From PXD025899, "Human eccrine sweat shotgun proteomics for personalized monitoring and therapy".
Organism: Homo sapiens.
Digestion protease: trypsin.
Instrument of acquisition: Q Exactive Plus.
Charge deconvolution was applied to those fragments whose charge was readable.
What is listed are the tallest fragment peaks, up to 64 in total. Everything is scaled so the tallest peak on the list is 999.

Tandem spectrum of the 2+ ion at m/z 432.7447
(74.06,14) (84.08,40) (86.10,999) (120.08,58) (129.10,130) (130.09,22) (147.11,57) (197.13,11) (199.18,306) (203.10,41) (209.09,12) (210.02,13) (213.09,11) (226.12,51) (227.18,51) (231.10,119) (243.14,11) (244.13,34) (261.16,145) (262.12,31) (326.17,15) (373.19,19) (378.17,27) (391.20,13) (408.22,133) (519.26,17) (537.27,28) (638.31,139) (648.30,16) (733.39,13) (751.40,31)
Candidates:
* LLTEFNK	98%
Modified residues: none
Precursor error: -0.5 ppm
Backbone bonds with an ion: 6 of 6
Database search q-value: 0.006
Fragment annotation:
* 147.11 = y1
* 261.16 = y2
* 408.22 = y3
* 537.27 = y4
* 638.31 = y5
* 751.40 = y6
* 227.18 = b2
* 129.10 = y1-H2O
* 130.09 = y1-NH3
* 243.14 = y2-H2O
* 244.13 = y2-NH3
* 391.20 = y3-NH3
* 519.26 = y4-H2O
* 733.39 = y6-H2O
* 199.18 = a2
* 203.10 = internal TE-CO
* 213.09 = internal TE-H2O
* 231.10 = internal TE
* 262.12 = internal FN
* 378.17 = internal TEF
* 74.06 = imm(T)
* 84.08 = imm(K-NH3)
* 86.10 = imm(L/I)
* 120.08 = imm(F)